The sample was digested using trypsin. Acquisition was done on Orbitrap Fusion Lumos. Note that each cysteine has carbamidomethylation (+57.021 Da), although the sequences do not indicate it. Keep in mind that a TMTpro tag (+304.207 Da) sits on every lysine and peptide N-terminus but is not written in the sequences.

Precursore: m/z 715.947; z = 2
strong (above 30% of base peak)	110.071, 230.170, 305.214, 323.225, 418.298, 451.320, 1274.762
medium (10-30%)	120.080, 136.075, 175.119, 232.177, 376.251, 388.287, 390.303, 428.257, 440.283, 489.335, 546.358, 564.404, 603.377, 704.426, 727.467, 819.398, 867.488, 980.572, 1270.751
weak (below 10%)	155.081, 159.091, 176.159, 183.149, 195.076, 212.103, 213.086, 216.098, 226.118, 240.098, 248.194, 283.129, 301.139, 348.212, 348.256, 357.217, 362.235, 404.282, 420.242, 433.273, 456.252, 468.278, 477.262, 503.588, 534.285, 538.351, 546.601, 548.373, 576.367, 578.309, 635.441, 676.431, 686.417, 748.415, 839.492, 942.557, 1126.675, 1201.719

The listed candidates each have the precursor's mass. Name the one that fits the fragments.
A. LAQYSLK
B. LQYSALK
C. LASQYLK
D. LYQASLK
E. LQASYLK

C, which is LASQYLK. b and y ions that find a matching peak: 7 for A, 7 for B, 10 for C, 5 for D and 8 for E.

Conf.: 95%
Fragment assignments: y1 +K = 451.320; y2 +L = 564.404; y3 +Y = 727.467; y5 +SQ = 942.557; b1 +L = 418.298; b2 +A = 489.335; b3 +S = 576.367; b4 +Q = 704.426; b5 +Y = 867.488; b6 +L = 980.572; b4-H2O = 686.417; a1 = 390.303; a3 = 548.373; a4 = 676.431; a5 = 839.492; imm(Y) = 136.075; cleaved tag = 305.214